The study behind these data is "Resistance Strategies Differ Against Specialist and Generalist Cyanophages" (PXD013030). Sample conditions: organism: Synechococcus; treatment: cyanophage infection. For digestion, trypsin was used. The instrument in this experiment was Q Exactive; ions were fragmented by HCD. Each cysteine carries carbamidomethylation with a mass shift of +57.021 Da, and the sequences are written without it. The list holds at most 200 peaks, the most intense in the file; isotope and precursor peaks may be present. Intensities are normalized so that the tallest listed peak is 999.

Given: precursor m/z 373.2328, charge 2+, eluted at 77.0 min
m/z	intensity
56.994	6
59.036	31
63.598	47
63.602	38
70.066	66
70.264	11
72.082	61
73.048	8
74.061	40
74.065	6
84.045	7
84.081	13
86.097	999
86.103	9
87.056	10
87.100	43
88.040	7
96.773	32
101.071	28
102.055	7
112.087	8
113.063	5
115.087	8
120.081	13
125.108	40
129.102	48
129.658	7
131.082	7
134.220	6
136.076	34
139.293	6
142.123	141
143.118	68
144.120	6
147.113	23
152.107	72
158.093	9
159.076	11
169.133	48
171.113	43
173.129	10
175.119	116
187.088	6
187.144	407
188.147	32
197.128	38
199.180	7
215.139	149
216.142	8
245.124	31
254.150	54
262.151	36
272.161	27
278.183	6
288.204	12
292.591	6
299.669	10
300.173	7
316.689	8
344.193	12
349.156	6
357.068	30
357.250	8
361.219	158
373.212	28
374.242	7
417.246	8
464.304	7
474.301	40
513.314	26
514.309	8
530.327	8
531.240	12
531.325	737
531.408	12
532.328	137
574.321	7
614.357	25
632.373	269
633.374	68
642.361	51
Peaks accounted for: 175.119 y1+, 262.151 y2+, 361.219 y3+, 474.301 y4+, 531.325 y5+, 632.373 y6+, 316.689 y6++, 215.139 b2+, 272.161 b3+, 158.093 y1-NH3+, 245.124 y2-NH3+, 344.193 y3-NH3+, 513.314 y5-H2O+, 614.357 y6-H2O+, 197.128 b2-H2O+, 254.150 b3-H2O+, 187.144 a2+, 131.082 internal TG-CO, 143.118 internal GI-CO, 159.076 internal TG, 171.113 internal GI, 72.082 Imm-V, 74.061 Imm-T, 86.097 Imm-L/I, 112.087 Imm-R-NH3, 87.100 Imm-L/I isotope, 144.120 internal GI-CO isotope, 188.147 a2+ isotope, 216.142 b2+ isotope, 532.328 y5+ isotope, 633.374 y6+ isotope
Proposed peptides:
- LTGIVSR - 0.65
- ITGIVSR - 0.35
Observed mass: 744.451 Da